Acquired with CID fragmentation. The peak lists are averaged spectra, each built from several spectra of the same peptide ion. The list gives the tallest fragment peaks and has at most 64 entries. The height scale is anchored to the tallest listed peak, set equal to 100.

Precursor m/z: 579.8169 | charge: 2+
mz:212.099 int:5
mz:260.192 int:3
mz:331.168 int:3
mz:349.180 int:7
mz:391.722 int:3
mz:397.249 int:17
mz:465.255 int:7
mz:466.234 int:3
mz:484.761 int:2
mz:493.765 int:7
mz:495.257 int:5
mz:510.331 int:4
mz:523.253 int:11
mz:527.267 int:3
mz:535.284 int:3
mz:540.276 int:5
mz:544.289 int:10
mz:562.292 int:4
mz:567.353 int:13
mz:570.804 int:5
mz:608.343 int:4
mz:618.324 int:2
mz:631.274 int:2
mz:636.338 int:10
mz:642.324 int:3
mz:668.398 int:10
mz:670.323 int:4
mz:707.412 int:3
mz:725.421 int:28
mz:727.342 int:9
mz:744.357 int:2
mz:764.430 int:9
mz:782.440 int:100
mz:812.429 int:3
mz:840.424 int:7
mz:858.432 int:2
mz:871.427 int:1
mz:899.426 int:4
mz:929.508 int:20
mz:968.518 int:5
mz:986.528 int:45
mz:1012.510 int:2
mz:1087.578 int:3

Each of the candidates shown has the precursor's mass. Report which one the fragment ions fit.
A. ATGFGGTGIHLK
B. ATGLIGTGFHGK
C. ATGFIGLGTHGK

Option A.

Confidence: 0.99
Annotation: y(2) 260.192, y(3) 397.249, y(4) 510.331, y(5) 567.353, y(6) 668.398, y(7) 725.421, y(8) 782.440, y(8)(2+) 391.722, y(9) 929.508, y(9)(2+) 465.255, y(10) 986.528, y(10)(2+) 493.765, y(11) 1087.578, y(11)(2+) 544.289, b(10) 899.426, b(11) 1012.510, y(7)-H2O 707.412, y(8)-H2O 764.430, y(10)-H2O 968.518, y(10)-H2O(2+) 484.761, y(11)-H2O(2+) 535.284, b(3)-H2O 212.099, b(8)-H2O 631.274, b(9)-H2O 744.357, a(10) 871.427, prec-H2O(2+) 570.804